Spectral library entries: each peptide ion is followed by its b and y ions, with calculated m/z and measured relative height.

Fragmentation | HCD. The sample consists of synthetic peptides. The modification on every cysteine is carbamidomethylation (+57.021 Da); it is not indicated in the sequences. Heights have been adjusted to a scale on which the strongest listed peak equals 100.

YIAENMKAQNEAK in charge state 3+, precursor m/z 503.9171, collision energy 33
* (147.1128 14) [y1]
* (218.1499 22) [y2]
* (277.1547 13) [b2]
* (347.1925 2) [y3]
* (348.1918 1) [b3]
* (394.7167 3) [y7++]
* (460.2369 4) [y8++]
* (461.2354 7) [y4]
* (517.2584 21) [y9++]
* (581.7797 12) [y10++]
* (582.2793 6) [b10++]
* (589.2940 6) [y5]
* (617.2982 100) [y11++]
* (660.3311 28) [y6]
* (673.8403 19) [y12++]
* (788.4261 16) [y7]
* (919.4666 6) [y8]
* (1033.5095 6) [y9]
* (1162.5521 1) [y10]

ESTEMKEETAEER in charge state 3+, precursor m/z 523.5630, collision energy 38
* (175.1190 46) [y1]
* (217.0819 8) [b2]
* (252.6243 4) [y4++]
* (303.1481 2) [y5++]
* (304.1616 91) [y2]
* (318.1296 4) [b3]
* (433.2041 76) [y3]
* (447.1722 2) [b4]
* (496.2382 35) [y8++]
* (504.2412 100) [y4]
* (561.7584 17) [y9++]
* (605.2889 85) [y5]
* (626.2797 4) [y10++]
* (676.8035 11) [y11++]
* (720.3196 5) [y12++]
* (734.3315 59) [y6]
* (835.3502 2) [b7]
* (863.3741 97) [y7]
* (991.4691 27) [y8]
* (1122.5095 11) [y9]
* (1251.5521 2) [y10]

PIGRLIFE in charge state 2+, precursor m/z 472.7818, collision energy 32
* (148.0604 16) [y1]
* (211.1441 6) [b2]
* (269.1790 7) [b5++]
* (295.1288 19) [y2]
* (325.7210 10) [b6++]
* (399.2552 3) [b7++]
* (424.2667 6) [b4]
* (537.3508 12) [b5]
* (650.4348 27) [b6]
* (734.4196 100) [y6]
* (797.5032 8) [b7]
* (847.5036 72) [y7]

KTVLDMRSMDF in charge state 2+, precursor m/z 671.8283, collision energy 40
* (166.0863 12) [y1]
* (230.1499 17) [b2]
* (281.1132 15) [y2]
* (329.2183 5) [b3]
* (655.2868 7) [y5]
* (786.3273 100) [y6]
* (901.3542 22) [y7]
* (1014.4383 22) [y8]
* (1113.5067 20) [y9]
* (1214.5544 5) [y10]

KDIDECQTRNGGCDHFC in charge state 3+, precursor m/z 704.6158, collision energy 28
* (179.0485 57) [y1]
* (244.1292 25) [b2]
* (326.1169 79) [y2]
* (357.2133 14) [b3]
* (463.1758 20) [y3]
* (472.2402 18) [b4]
* (573.7640 4) [b9++]
* (578.2028 3) [y4]
* (601.2828 5) [b5]
* (612.2377 4) [y10++]
* (659.2962 3) [b11++]
* (676.2670 6) [y11++]
* (738.2334 3) [y5]
* (756.2823 27) [y12++]
* (761.3134 4) [b6]
* (767.8223 3) [b13++]
* (795.2549 3) [y6]
* (820.8036 50) [y13++]
* (825.3358 61) [b14++]
* (852.2763 8) [y7]
* (878.3170 61) [y14++]
* (889.3720 10) [b7]
* (893.8652 56) [b15++]
* (934.8591 67) [y15++]
* (966.3193 5) [y8]
* (967.3994 10) [b16++]
* (992.3726 100) [y16++]

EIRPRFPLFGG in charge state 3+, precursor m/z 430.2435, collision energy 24
* (133.0608 43) [y2]
* (280.1292 6) [y3]
* (400.2323 3) [b6++]
* (448.7587 1) [b7++]
* (496.2878 22) [b4]
* (505.3007 89) [b8++]
* (578.8349 100) [b9++]
* (607.3456 41) [b10++]

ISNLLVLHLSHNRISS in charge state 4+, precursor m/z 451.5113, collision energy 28
* (106.0499 3) [y1]
* (193.0819 1) [y2]
* (201.1234 15) [b2]
* (315.1663 26) [b3]
* (350.8528 2) [y9+++]
* (357.1881 4) [y6++]
* (388.5475 3) [y10+++]
* (400.7041 2) [y7++]
* (421.5703 4) [y11+++]
* (428.2504 9) [b4]
* (457.2462 6) [y8++]
* (459.2650 5) [y12+++]
* (462.2671 3) [y4]
* (496.9597 7) [y13+++]
* (525.7756 43) [y9++]
* (534.9740 4) [y14+++]
* (541.3344 2) [b5]
* (563.9847 14) [y15+++]
* (582.3176 56) [y10++]
* (631.8518 98) [y11++]
* (640.4028 1) [b6]
* (688.3939 100) [y12++]
* (713.3689 7) [y6]
* (744.9359 42) [y13++]
* (800.4009 19) [y7]
* (801.9573 3) [y14++]
* (913.4850 13) [y8]
* (1050.5439 4) [y9]
* (1163.6279 1) [y10]

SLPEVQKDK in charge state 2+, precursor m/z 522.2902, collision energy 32
* (147.1128 3) [y1]
* (201.1234 8) [b2]
* (262.1397 1) [y2]
* (390.2347 2) [y3]
* (422.2322 100) [y7++]
* (478.7742 1) [y8++]
* (518.2933 3) [y4]
* (617.3617 10) [y5]
* (746.4043 7) [y6]
* (843.4570 33) [y7]

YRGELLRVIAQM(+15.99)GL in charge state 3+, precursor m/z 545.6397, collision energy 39
* (132.1019 25) [y1]
* (189.1234 22) [y2]
* (320.1717 4) [b2]
* (336.1588 5) [y3]
* (444.7561 25) [b7++]
* (494.2903 17) [b8++]
* (506.2358 8) [b4]
* (550.8324 37) [b9++]
* (586.3510 75) [b10++]
* (619.3198 6) [b5]
* (650.3802 100) [b11++]
* (723.8979 6) [b12++]
* (732.4039 3) [b6]
* (752.4086 5) [b13++]
* (1171.6946 1) [b10]

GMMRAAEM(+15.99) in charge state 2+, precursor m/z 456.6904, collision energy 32
* (166.0532 100) [y1]
* (189.0692 12) [b2]
* (295.0958 6) [y2]
* (320.1097 1) [b3]
* (366.1329 3) [y3]
* (437.1701 2) [y4]
* (476.2108 33) [b4]
* (547.2479 20) [b5]
* (593.2712 18) [y5]
* (618.2850 51) [b6]
* (724.3116 60) [y6]
* (747.3276 84) [b7]

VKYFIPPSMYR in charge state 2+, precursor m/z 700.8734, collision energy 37
* (175.1190 10) [y1]
* (228.1707 13) [b2]
* (338.1823 2) [y2]
* (375.6838 4) [y6++]
* (391.2340 13) [b3]
* (469.2228 2) [y3]
* (538.3024 3) [b4]
* (556.2548 2) [y4]
* (651.3865 2) [b5]
* (653.3076 9) [y5]
* (750.3604 100) [y6]
* (863.4444 19) [y7]
* (1010.5128 22) [y8]
* (1173.5762 34) [y9]

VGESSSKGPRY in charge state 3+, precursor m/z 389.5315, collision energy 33
* (157.0972 7) [b2]
* (182.0812 6) [y1]
* (310.6794 3) [y5++]
* (354.1954 11) [y6++]
* (397.7114 15) [y7++]
* (415.2061 10) [b9++]
* (435.2350 19) [y3]
* (441.2274 38) [y8++]
* (492.2565 100) [y4]
* (493.2567 27) [b10++]
* (505.7487 6) [y9++]
* (534.2595 51) [y10++]
* (620.3515 35) [y5]
* (707.3835 44) [y6]
* (794.4155 35) [y7]
* (881.4476 52) [y8]